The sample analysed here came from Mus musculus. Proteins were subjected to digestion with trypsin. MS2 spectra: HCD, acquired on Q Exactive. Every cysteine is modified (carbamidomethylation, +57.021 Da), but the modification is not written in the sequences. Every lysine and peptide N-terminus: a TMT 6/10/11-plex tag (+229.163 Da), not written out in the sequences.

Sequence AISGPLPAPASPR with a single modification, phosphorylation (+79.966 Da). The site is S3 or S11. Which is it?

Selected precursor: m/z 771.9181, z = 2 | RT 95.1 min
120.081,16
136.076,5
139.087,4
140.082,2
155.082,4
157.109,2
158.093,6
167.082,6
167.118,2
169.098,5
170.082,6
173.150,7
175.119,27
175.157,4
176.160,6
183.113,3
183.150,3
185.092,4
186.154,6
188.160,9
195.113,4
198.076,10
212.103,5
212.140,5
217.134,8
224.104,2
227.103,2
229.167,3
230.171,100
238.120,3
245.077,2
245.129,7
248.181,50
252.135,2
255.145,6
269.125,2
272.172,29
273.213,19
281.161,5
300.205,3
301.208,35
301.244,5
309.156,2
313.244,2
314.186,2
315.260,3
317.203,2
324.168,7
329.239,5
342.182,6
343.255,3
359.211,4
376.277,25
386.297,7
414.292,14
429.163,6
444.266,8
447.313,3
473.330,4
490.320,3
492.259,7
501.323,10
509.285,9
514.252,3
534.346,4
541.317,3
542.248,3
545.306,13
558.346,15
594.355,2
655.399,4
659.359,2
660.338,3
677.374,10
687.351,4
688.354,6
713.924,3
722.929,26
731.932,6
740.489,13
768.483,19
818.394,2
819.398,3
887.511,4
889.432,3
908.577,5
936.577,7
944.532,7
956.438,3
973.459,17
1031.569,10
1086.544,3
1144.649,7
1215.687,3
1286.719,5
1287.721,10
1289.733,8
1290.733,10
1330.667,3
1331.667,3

Supporting ion data: b3 at 501.323, b4 at 558.346 and b6 at 768.483. Fit: S11, not S3. So it is S11: AISGPLPAPAS[Phospho]PR.

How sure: secure
Matched peaks:
  175.12 y1
  272.17 y2
  301.21 b1
  414.29 b2
  501.32 b3
  558.35 b4
  655.40 b5
  768.48 b6
  936.58 b8
  157.11 y1-H2O
  158.09 y1-NH3
  255.15 y2-NH3
  509.29 y5-H3PO4
  677.37 y7-H3PO4
  887.51 y9-H3PO4
  944.53 y10-H3PO4
  1031.57 y11-H3PO4
  1144.65 y12-H3PO4
  273.21 a1
  386.30 a2
  473.33 a3
  740.49 a6
  908.58 a8
  722.93 p-H3PO4²⁺
  230.17 whole tag